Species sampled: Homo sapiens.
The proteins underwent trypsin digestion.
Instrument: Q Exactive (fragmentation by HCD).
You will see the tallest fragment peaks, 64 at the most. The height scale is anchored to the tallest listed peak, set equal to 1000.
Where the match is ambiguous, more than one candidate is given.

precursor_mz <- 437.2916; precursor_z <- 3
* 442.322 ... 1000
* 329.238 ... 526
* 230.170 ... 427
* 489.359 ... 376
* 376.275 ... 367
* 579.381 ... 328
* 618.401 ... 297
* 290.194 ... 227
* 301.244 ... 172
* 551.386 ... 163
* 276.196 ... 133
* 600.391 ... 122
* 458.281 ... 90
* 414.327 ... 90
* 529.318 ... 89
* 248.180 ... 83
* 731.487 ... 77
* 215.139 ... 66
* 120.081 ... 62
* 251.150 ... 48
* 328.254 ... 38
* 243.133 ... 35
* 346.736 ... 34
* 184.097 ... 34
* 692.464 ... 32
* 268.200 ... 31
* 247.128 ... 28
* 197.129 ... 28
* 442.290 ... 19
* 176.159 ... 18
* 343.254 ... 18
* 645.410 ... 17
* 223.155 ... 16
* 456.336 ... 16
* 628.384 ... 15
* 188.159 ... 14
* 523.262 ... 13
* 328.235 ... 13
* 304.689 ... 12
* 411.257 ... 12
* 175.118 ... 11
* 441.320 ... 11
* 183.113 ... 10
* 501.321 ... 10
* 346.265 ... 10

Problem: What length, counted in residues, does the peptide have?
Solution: Length: 7 residues.

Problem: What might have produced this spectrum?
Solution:
1) (tmt)-VLHLELK(tmt), probability 0.99

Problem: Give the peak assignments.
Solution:
215.139,int(LE-CO)
223.155,int(LH-CO)
230.170,whole tag
243.133,int(LE)
251.150,int(LH)
290.194,b_3²⁺
301.244,a_1
329.238,b_1
346.736,b_4²⁺
376.275,y_1
411.257,b_5²⁺
414.327,a_2
442.322,b_2
489.359,y_2
551.386,a_3
579.381,b_3
600.391,y_3-H2O
618.401,y_3
692.464,b_4
731.487,y_4